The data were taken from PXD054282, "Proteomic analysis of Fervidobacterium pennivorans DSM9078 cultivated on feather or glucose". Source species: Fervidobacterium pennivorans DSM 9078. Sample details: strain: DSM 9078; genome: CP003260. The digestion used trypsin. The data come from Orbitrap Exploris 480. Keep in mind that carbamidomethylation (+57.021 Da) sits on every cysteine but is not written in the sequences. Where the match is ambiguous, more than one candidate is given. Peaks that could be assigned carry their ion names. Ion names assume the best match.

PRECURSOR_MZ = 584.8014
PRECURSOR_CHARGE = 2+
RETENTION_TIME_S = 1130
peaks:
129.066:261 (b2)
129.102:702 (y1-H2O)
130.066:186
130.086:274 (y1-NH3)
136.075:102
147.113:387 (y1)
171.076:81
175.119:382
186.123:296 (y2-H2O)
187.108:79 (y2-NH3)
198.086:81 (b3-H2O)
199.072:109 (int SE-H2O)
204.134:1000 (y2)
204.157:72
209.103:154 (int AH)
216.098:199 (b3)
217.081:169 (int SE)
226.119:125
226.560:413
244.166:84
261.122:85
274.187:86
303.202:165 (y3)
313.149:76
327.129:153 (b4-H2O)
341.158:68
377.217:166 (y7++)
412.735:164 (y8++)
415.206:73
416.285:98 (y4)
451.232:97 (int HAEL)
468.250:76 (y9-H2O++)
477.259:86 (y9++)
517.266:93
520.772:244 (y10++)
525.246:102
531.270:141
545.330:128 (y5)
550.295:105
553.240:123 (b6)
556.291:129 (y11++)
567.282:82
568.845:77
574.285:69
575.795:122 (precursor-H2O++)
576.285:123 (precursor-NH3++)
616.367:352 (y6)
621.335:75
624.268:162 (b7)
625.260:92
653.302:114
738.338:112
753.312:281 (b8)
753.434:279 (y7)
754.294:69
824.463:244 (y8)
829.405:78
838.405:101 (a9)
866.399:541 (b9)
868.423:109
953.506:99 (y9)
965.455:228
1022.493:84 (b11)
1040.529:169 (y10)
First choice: GASEAHAELVGK
How sure: 99%
Mods: none | Elemental formula: C49H81N15O18 | Calculated mass: 1167.5884 Da | Intensity explained: 70% | From protein: M18 family aminopeptidase (Ferpe_0782, H9UBK6) | Location: 361-372 | Organism: Fervidobacterium pennivorans | Cleavage: one end was not made by the enzyme | Residues whose order the peaks leave open: none